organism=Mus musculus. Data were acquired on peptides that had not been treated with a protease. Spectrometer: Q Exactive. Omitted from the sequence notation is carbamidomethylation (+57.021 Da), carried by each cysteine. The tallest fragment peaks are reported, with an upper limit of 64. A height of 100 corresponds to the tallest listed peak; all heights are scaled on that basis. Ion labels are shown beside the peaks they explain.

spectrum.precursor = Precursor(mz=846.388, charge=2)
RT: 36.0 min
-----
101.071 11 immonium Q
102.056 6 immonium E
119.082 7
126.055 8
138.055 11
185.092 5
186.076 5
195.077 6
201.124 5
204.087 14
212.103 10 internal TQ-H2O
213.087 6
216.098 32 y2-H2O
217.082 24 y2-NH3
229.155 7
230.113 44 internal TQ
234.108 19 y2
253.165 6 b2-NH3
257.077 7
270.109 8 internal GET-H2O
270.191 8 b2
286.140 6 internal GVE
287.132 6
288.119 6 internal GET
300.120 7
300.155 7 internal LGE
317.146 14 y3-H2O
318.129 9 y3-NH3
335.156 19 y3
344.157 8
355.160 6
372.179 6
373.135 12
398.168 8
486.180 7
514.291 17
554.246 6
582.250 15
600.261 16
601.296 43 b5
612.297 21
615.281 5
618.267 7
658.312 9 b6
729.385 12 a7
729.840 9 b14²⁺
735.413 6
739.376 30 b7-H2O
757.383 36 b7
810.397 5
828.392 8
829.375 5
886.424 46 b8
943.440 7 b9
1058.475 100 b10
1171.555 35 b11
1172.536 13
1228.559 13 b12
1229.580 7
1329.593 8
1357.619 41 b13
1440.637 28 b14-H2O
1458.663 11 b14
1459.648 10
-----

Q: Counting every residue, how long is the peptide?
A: 16 amino acid residues.

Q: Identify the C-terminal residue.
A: That is serine (S).

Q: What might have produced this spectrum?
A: LRSEDGVEGDLGETQS
Chance of being right: 99%
Alternatives: none in contention

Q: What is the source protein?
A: AHNAK nucleoprotein (Ahnak, E9Q616), residues 134 to 149.

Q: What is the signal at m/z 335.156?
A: The signal at m/z 335.156 is annotated y3: the last 3 residues (TQS), charge 1+.

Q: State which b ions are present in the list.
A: b2, b5, b6, b7, b8, b9, b10, b11, b12, b13 and b14.